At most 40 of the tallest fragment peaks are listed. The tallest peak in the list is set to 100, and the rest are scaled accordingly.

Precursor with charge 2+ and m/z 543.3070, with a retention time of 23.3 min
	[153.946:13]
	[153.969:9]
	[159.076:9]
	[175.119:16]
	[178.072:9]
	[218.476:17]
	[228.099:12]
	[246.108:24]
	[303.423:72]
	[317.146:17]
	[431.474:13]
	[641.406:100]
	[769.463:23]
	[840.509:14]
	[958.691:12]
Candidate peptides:
- SSAAQPLQKR: good
Formula: C45H80N16O15 | Mass error: +0.5 ppm | Source protein: Nuclear pore complex protein Nup153 (Dvir\GJ14813, B4MEH1) | Precursor neutral mass: 1084.599 Da | Residues whose order the peaks leave open: S1-A3, P6-K9
Explained peaks:
	[153.946:13] [?]
	[153.969:9] [?]
	[159.076:9] [internal SA]
	[175.119:16] [y1]
	[178.072:9] [?]
	[218.476:17] [?]
	[228.099:12] [b3-18]
	[246.108:24] [b3]
	[303.423:72] [?]
	[317.146:17] [b4]
	[431.474:13] [?]
	[641.406:100] [y5]
	[769.463:23] [y6]
	[840.509:14] [y7]
	[958.691:12] [?]

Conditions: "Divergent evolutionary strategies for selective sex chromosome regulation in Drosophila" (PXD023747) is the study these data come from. Species: Drosophila virilis. Sample conditions: treatment: FLAG pull-down of MSL2vir-FLAG; extract: anti-FLAG affinity purification, on-bead tryptic digest. enzyme=trypsin. Mass spectrometer: Q Exactive HF. Fragmentation method: HCD.